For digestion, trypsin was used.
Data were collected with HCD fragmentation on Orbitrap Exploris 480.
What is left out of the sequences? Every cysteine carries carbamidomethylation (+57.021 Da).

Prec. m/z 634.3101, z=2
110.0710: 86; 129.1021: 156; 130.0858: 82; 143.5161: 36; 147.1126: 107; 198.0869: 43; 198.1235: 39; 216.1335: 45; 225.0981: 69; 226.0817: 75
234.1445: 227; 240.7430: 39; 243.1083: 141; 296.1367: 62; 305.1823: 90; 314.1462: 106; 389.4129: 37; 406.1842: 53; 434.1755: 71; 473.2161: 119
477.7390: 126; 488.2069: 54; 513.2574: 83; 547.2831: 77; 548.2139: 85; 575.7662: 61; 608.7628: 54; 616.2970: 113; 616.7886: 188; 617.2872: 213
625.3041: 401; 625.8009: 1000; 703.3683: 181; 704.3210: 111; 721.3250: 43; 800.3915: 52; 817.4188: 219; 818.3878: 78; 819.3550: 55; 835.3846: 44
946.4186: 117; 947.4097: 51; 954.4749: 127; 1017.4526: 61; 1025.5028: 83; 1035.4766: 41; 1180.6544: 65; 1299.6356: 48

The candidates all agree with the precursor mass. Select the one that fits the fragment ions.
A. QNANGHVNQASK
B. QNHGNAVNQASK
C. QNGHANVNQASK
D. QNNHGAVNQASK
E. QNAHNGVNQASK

Answer: E
In terms of matched b and y ions, the counts are 12 for A, 9 for B, 9 for C, 9 for D and 14 for E.

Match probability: 99%
Assigned peaks:
625.8009 → precursor-NH3++
625.3041 → precursor-H2O++
234.1445 → y2+
817.4188 → y8+
703.3683 → y7+
129.1021 → y1-H2O+
243.1083 → b2+
954.4749 → y9+
477.7390 → y9++
473.2161 → b9-H2O++
946.4186 → b9-NH3+
704.3210 → b7-NH3+
147.1126 → y1+
314.1462 → b3+
305.1823 → y3+
110.0710 → imm H
548.2139 → b5-NH3+
1025.5028 → y10+
513.2574 → y10++
130.0858 → y1-NH3+
547.2831 → y5+
226.0817 → b2-NH3+
434.1755 → b4-NH3+
225.0981 → b2-H2O+
296.1367 → b3-H2O+
1017.4526 → b10-NH3+
800.3915 → y8-NH3+
216.1335 → y2-H2O+
835.3846 → b8+
721.3250 → b7+